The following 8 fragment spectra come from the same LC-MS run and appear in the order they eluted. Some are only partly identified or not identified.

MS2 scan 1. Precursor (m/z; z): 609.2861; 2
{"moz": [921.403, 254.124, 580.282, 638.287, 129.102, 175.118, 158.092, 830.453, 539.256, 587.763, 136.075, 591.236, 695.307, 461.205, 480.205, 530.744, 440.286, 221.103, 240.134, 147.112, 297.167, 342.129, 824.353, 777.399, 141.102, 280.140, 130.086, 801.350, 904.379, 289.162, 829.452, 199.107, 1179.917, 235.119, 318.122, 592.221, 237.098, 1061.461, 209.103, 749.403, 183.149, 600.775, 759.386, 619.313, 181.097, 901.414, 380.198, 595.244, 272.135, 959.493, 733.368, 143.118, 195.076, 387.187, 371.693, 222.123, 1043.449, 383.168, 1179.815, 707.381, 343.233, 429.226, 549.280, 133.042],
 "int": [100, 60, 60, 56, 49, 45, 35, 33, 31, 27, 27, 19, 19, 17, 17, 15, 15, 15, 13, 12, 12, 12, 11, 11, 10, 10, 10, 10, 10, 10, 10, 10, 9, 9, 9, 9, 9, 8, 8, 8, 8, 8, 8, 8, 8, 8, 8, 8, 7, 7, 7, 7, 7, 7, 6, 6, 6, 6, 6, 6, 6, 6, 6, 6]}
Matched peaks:
- y1 +R, 175.118
- y3 +GG, 289.162
- y5 +YQ, 580.282
- y6 +D, 695.307
- y7 +E, 824.353
- y8 +P, 921.403
- y8^2, 461.205
- y9^2 +R, 539.256
- b2 +[+26.0157]-NR, 297.167
- b5 +PED, 638.287
- b6 +Y, 801.350
- b9 +QGG, 1043.449
- y1-NH3, 158.092
- y3-NH3, 272.135
- y8-NH3, 904.379
- y9-NH3^2, 530.744
- b2-NH3, 280.140
- prec-NH3^2, 600.775
- internal PED, 342.129
- immonium Y, 136.075
Sequence: [+26.0157]-NRPEDYQGGR
Assignment confidence: 85%
Matched intensity: 49% | Source protein: Protein disulfide-isomerase A6 (PDIA6, Q15084)

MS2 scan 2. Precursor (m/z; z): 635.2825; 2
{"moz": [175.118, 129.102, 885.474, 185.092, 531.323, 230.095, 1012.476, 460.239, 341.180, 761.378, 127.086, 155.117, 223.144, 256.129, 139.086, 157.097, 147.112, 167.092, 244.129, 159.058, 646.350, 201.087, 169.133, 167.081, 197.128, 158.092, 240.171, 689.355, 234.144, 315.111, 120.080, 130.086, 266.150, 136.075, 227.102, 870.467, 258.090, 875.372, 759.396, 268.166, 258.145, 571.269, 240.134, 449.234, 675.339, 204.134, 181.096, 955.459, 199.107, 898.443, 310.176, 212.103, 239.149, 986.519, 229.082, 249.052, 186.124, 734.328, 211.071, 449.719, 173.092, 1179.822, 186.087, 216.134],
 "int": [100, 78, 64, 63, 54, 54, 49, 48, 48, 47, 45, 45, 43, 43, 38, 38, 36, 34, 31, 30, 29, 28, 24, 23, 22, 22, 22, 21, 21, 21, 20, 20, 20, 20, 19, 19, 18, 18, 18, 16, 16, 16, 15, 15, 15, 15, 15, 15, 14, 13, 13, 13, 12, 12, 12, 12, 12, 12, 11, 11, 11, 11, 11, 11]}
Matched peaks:
- y1 +R, 175.118
- y5, 531.323
- y6 +D, 646.350
- y7 +D, 761.378
- y8 +H, 898.443
- y8^2, 449.719
- y9 +G, 955.459
- y10 +G, 1012.476
- b2 +[+26.0157]-C[+57.0215]A, 258.090
- b3 +G, 315.111
- y1-NH3, 158.092
- a1, 159.058
- a2, 230.095
- internal AGG, 186.087
Sequence: [+26.0157]-C[+57.0215]AGGHDDATLAR
Assignment confidence: 85%
Matched intensity: 27% | Source protein: DNA ligase 3 (LIG3, P49916)

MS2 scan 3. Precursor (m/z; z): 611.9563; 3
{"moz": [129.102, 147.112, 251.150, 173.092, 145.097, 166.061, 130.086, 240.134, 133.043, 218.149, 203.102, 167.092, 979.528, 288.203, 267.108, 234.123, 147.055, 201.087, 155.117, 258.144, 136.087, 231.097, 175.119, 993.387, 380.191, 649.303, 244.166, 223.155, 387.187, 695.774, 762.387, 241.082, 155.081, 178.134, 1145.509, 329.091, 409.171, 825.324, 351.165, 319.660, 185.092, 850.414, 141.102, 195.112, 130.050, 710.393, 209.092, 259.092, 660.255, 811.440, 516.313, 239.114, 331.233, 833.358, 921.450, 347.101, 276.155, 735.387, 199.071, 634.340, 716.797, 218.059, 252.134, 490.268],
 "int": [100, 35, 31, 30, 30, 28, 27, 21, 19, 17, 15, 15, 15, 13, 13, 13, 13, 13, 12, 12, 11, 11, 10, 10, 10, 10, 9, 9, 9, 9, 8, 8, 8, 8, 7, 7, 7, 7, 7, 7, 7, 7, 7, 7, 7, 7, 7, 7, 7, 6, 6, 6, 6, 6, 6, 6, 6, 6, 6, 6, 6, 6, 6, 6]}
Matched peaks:
- y1 +K, 147.112
- y2 +A, 218.149
- y3 +L, 331.233
- y5 +NA, 516.313
- y6 +H[+57.0215], 710.393
- y7 +T, 811.440
- y9 +PA, 979.528
- y9^2, 490.268
- b2 +IH, 251.150
- b3 +E, 380.191
- b12^2, 716.797
- y1-H2O, 129.102
- y1-NH3, 130.086
- a2, 223.155
- internal EGC[+57.0215]-H2O, 329.091
- internal EGC[+57.0215], 347.101
- internal PATH[+57.0215]NA, 649.303
- immonium C(cam), 133.043
Sequence: IHEGC[+57.0215]EEPATH[+57.0215]NALAK
Assignment confidence: 90%
Matched intensity: 41% | Source protein: Clathrin heavy chain 1 (CLTC, Q00610)

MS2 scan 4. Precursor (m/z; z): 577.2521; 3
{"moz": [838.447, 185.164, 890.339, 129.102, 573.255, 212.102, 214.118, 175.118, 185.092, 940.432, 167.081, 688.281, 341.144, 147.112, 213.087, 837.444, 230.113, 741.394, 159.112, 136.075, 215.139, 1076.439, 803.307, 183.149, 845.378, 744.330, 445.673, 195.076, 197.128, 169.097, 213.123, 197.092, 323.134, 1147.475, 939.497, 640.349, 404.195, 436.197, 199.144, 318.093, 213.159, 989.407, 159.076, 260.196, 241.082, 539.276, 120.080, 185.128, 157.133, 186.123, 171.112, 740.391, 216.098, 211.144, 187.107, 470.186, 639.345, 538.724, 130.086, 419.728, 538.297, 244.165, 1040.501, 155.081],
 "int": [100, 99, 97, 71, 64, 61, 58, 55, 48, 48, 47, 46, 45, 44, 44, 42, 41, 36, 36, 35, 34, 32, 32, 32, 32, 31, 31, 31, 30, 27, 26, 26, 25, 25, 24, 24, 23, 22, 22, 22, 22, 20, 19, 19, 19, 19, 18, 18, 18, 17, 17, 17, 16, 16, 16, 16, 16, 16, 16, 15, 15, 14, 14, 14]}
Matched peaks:
- y1 +R, 175.118
- y3 +TC[+57.0215], 436.197
- y4 +H, 573.255
- y5 +D, 688.281
- y6 +D, 803.307
- y7 +S, 890.339
- y7^2, 445.673
- y8 +V, 989.407
- y9 +S, 1076.439
- y9^2, 538.724
- y10 +A, 1147.475
- b2 +[+26.0157]-EG, 213.087
- b3 +Q, 341.144
- b4 +E, 470.186
- b2-H2O, 195.076
- b3-H2O, 323.134
- a2, 185.092
- internal SDD, 318.093
Sequence: [+26.0157]-EGQEIASVSDDHTC[+57.0215]R
Assignment confidence: 85%
Matched intensity: 32% | Source protein: Nucleoporin Nup37 (NUP37, Q8NFH4)

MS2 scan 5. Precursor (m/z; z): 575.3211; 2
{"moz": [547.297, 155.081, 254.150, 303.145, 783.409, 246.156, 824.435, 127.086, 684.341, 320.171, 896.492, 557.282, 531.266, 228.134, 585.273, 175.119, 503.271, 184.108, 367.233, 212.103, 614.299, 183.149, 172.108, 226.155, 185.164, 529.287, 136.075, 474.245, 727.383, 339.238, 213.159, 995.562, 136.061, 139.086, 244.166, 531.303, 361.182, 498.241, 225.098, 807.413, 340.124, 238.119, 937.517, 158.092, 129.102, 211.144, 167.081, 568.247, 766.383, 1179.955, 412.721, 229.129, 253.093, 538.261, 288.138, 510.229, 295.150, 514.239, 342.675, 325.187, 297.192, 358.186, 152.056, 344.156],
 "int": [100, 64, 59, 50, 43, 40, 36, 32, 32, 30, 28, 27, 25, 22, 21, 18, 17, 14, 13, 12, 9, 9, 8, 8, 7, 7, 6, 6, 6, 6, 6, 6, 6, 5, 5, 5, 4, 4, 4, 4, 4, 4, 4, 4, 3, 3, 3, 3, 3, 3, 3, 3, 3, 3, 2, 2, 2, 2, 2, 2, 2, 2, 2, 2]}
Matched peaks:
- y1 +R, 175.119
- y2 +A, 246.156
- y3 +D, 361.182
- y4 +H, 498.241
- y5 +S, 585.273
- y6 +V, 684.341
- y6^2, 342.675
- y7 +V, 783.409
- y8 +I, 896.492
- y9 +V, 995.562
- b2 +[+26.0157]-GA, 155.081
- b3 +V, 254.150
- b4 +I, 367.233
- y1-NH3, 158.092
- y2-NH3, 229.129
- y3-NH3, 344.156
- y5-NH3, 568.247
- y7-NH3, 766.383
- a2, 127.086
- a3, 226.155
- a4, 339.238
- internal VI-CO, 185.164
- internal VI, 213.159
- internal SH, 225.098
- internal HD, 253.093
- internal SHD, 340.124
Sequence: [+26.0157]-GAVIVVSHDAR
Assignment confidence: 85%
Matched intensity: 48% | Source protein: ATP-binding cassette sub-family F member 1 (ABCF1, Q8NE71)

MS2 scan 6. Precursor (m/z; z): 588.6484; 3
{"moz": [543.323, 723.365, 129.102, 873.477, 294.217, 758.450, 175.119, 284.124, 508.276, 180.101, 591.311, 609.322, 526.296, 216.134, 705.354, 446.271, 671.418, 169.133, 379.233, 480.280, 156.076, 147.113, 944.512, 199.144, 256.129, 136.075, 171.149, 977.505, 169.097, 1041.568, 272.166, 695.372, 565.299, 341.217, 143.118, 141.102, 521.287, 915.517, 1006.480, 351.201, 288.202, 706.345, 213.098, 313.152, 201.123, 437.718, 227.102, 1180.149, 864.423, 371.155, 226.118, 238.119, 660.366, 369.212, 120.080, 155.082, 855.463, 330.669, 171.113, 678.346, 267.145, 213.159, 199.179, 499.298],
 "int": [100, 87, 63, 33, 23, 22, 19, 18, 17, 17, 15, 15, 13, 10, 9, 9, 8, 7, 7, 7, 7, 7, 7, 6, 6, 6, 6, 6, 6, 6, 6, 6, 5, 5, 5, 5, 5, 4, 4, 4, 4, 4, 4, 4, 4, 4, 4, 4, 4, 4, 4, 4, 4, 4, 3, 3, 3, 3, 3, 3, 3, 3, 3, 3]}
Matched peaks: none
Sequence: no peptide assigned

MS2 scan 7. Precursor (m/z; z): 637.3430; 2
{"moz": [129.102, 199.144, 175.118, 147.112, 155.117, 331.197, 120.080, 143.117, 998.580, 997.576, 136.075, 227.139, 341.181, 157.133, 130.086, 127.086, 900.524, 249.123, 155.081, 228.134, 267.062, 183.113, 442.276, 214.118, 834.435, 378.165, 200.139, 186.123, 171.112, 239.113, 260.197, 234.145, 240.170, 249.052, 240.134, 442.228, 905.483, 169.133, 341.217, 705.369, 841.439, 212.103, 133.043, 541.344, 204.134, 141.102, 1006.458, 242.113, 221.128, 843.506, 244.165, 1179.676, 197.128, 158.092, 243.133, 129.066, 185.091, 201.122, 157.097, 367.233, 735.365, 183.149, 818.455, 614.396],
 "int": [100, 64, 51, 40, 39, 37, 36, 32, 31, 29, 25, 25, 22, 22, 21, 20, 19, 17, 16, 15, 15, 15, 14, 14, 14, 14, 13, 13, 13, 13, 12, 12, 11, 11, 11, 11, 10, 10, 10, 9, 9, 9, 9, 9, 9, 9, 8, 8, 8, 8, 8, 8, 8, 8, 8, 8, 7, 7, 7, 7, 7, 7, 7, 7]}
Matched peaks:
- y1 +K, 147.112
- y2 +S, 234.145
- y3 +P, 331.197
- y6 +QFE, 735.365
- y7 +V, 834.435
- b2 +[+26.0157]-TV, 227.139
- b3 +N, 341.181
- y1-H2O, 129.102
- y1-NH3, 130.086
- y4-H2O, 442.228
- a2, 199.144
- immonium F, 120.080
Sequence: [+26.0157]-TVNVVQFEPSK
Assignment confidence: 85%
Matched intensity: 36% | Source protein: Glycine--tRNA ligase (GARS1, P41250)

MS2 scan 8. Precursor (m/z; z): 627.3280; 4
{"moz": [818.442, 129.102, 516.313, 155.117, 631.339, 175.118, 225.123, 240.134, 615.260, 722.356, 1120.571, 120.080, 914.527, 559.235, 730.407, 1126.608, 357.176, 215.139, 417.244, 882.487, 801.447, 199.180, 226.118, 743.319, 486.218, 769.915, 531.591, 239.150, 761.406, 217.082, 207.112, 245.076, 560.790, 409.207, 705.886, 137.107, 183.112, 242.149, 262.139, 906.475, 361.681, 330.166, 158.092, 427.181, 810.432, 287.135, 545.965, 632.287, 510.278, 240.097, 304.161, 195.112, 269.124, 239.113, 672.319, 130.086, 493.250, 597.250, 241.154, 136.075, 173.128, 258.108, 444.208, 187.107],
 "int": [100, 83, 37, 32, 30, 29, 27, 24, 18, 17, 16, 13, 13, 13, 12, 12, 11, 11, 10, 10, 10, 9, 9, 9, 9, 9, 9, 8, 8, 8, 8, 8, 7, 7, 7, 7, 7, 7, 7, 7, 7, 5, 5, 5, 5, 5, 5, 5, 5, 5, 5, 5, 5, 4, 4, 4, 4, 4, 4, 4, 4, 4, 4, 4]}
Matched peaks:
- y1 +R, 175.118
- y2 +E, 304.161
- y3 +L, 417.244
- y4 +V, 516.313
- y5 +D, 631.339
- y6 +V, 730.407
- y7 +A, 801.447
- y8 +L, 914.527
- y10 +PD, 1126.608
- y12^2 +QR, 705.886
- y13^2 +Q, 769.915
- y14^2 +P, 818.442
- y14^3, 545.965
- y15^2 +K, 882.487
- b2 +[+26.0157]-SK, 242.149
- b3 +D, 357.176
- b4 +E, 486.218
- b5 +E, 615.260
- b6 +Q, 743.319
- b12^3, 493.250
- b13^3 +D, 531.591
- y1-NH3, 158.092
- y2-NH3, 287.135
- y13-NH3^2, 761.406
- b2-NH3, 225.123
- b5-H2O, 597.250
- internal DE-CO, 217.082
- internal PQ, 226.118
- internal EQ-H2O, 240.097
- internal DE, 245.076
- internal EQ, 258.108
- internal PQQR, 510.278
- internal PQQRPD, 722.356
Sequence: [+26.0157]-SKDEEQKPQQRPDLAVDVLER
Assignment confidence: 90%
Matched intensity: 58% | Source protein: Leukocyte-associated immunoglobulin-like receptor 1 (LAIR1, Q6GTX8)

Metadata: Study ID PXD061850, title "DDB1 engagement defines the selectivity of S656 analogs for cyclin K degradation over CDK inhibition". Sample from Homo sapiens. The study characterises S656, a molecular glue degrader that drives CRL4-dependent degradation of cyclin K, found in a phenotypic screen of primary acute myeloid leukemia specimens. Whole-proteome mass spectrometry compared OCI-AML5 cells treated for 5 hours with 8 µM S656 or DMSO vehicle in biological triplicate. Conditions of this sample: strain: OCI-AML5; material: cells. Enzyme used for proteolysis: trypsin. Spectra from Q Exactive HF, fragmentation method HCD.